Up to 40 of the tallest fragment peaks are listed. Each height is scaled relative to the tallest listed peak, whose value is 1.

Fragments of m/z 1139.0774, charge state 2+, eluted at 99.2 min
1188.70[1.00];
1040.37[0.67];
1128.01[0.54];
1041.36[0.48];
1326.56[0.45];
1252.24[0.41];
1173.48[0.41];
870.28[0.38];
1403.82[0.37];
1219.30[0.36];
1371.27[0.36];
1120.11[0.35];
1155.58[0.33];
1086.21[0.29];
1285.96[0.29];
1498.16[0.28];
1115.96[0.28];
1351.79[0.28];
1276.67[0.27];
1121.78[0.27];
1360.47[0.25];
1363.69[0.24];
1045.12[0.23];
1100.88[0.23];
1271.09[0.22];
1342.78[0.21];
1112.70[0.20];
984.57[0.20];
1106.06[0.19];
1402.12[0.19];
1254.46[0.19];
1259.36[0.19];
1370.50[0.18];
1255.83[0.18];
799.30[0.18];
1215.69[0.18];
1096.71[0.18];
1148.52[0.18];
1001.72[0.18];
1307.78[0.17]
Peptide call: LAACFLDSMATLGLAAYGYGIR
Estimated confidence: about even, 45%
Other candidates: something else (about even, 55%)
Observed mass: 2276.140 Da
Fragment matches: 799.30: y7 | 870.28: y8 | 1040.37: y10 | 1254.46: y12 | 1307.78: y13-H2O | 1276.67: b13-H2O | 1041.36: y10 isotope

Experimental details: Digestion was done with trypsin. Spectra were acquired by CID fragmentation. Fragment m/z values are accurate only to about 0.5.